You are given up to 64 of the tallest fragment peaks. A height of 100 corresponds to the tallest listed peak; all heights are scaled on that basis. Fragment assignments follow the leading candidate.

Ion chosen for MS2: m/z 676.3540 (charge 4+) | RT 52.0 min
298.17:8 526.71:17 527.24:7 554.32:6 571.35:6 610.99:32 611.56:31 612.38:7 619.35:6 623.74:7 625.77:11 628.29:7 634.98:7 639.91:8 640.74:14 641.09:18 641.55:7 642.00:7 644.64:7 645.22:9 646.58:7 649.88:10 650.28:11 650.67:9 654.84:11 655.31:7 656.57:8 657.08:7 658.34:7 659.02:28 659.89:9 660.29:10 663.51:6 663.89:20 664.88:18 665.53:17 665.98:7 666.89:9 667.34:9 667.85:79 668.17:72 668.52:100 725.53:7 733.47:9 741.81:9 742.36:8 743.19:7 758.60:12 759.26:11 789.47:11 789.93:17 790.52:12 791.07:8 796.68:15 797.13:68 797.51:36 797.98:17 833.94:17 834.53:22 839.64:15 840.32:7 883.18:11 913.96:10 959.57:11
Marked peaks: {"y(10)++": 610.99, "y(11)++": 668.52, "y(13)++": 789.47, "y(17)++": 959.57, "y(20)+++": 758.60, "y(21)+++": 797.13, "b(13)++": 741.81, "b(14)++": 790.52, "b(2)-NH3": 298.17}
Ranking: {"WQDIKNPGSVNQDPIFKQYSLPK": 0.90}
Modifications: none
Theoretical neutral mass: 2701.3864 Da
Share of listed intensity explained: 26%
Cleavages seen: 7 of 22
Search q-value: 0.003

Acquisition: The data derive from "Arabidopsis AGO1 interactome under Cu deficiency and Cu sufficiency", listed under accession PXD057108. The sample was taken from Arabidopsis thaliana. The proteins had been digested by trypsin. How were the spectra acquired? On Orbitrap Fusion, using CID. MS2 resolution: low (0.5 m/z tolerance).